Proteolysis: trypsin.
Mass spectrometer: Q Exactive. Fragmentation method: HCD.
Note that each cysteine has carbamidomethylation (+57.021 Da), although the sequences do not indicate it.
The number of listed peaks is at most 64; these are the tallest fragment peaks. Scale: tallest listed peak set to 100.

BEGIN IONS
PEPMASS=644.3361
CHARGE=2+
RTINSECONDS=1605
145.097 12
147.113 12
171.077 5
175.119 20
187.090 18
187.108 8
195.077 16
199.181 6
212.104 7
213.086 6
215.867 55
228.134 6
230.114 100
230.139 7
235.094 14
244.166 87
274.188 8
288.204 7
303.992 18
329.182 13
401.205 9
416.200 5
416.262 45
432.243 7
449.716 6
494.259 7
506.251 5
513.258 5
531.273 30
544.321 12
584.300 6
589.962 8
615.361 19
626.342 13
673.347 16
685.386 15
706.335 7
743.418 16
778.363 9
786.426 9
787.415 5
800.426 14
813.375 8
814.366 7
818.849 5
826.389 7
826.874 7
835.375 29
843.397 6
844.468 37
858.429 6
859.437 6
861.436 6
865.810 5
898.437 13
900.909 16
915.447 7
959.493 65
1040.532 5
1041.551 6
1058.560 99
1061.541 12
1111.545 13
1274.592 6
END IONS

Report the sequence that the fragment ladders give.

Charge 2+ and m/z 644.3361 put the neutral mass of the precursor at 1286.658 Da.

y series, read from the C-terminus, beginning at water plus a proton (19.018):
y1 175.119: +156.101 = R
y2 288.204: +113.085 = L/I
y3 416.262: +128.058 = Q
y4 544.321: +128.059 = Q
y5 615.361: +71.040 = A
y6 743.418: +128.057 = Q
y7 844.468: +101.050 = T
y8 959.493: +115.025 = D
y9 1058.560: +99.067 = V
Whole peptide (MH+) minus the last y ion: 229.10 = a mass that would fit Q + T

b series, read from the N-terminus, beginning at a proton (1.007):
b2 230.114: +229.107 = a mass that would fit Q + T
b3 329.182: +99.068 = V

Partial sequence: {229.107}VDTQAQQLR. Mass does not tell L from I, so L stands for either.

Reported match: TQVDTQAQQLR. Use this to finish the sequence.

TQ accounts for the 229.107 gap (calc. 229.106).
Its calculated mass is 1286.658 Da, and the precursor gives 1286.658.

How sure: 99%
Fragment matches:
175.119: y1
212.104: b2-H2O
213.086: b2-NH3
228.134: int QV
230.114: b2
288.204: y2
329.182: b3
416.262: y3
544.321: y4
615.361: y5
743.418: y6
844.468: y7
959.493: y8
1058.560: y9